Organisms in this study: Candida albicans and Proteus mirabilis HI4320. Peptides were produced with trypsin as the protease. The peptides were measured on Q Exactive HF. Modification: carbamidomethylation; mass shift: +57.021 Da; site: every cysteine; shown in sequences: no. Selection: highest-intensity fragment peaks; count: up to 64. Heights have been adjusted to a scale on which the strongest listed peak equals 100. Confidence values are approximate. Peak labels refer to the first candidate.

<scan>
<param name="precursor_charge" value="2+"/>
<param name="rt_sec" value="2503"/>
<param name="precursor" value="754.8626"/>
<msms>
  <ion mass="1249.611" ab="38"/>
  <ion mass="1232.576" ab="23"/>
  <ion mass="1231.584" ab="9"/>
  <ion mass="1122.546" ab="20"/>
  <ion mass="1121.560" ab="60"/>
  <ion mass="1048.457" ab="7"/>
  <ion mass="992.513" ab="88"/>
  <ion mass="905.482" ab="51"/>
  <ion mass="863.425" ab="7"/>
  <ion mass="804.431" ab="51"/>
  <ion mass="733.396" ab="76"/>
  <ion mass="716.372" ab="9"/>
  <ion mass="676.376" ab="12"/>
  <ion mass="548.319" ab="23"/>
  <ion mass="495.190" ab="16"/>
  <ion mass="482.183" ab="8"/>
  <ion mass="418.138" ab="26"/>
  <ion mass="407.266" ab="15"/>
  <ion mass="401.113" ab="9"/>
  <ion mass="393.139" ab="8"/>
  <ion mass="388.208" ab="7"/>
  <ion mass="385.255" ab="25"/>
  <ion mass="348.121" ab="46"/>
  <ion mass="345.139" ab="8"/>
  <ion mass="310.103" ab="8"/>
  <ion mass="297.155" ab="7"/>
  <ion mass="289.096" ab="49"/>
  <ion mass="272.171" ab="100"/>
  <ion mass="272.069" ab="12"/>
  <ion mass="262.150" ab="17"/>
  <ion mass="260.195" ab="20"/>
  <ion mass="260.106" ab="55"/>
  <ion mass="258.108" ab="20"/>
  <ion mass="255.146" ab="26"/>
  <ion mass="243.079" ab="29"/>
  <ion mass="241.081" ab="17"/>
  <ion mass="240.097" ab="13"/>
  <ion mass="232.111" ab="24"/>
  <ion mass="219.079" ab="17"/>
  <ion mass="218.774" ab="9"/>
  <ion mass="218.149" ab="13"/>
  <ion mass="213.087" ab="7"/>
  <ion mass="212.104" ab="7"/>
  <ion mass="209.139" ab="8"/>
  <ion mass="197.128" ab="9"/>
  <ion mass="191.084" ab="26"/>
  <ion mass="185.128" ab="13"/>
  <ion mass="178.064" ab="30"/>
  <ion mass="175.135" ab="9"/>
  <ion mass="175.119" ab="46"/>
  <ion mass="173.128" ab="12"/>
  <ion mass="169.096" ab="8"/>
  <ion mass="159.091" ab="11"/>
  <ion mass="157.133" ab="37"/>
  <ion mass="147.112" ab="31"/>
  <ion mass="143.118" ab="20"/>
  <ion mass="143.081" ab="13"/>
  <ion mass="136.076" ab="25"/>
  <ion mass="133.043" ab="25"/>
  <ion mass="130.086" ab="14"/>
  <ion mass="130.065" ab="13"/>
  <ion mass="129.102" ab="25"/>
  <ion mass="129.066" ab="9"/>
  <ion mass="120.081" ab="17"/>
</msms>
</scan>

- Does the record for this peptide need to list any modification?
  Nope.

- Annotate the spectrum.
  129.066: int. AG; 133.043: imm. C(cam); 136.076: imm. Y; 175.119: y1; 232.111: a2; 240.097: int. QE-H2O; 255.146: y2-NH3; 258.108: int. QE; 260.106: b2; 272.171: y2; 289.096: int. CQ; 345.139: int. QES; 385.255: y3; 418.138: int. CQE; 548.319: y4; 676.376: y5; 716.372: y6-NH3; 733.396: y6; 804.431: y7; 905.482: y8; 992.513: y9; 1121.560: y10; 1249.611: y11

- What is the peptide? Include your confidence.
  VCQESTAGQYLPR, confident, 99%

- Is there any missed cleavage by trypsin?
  No.

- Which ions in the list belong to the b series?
  b2.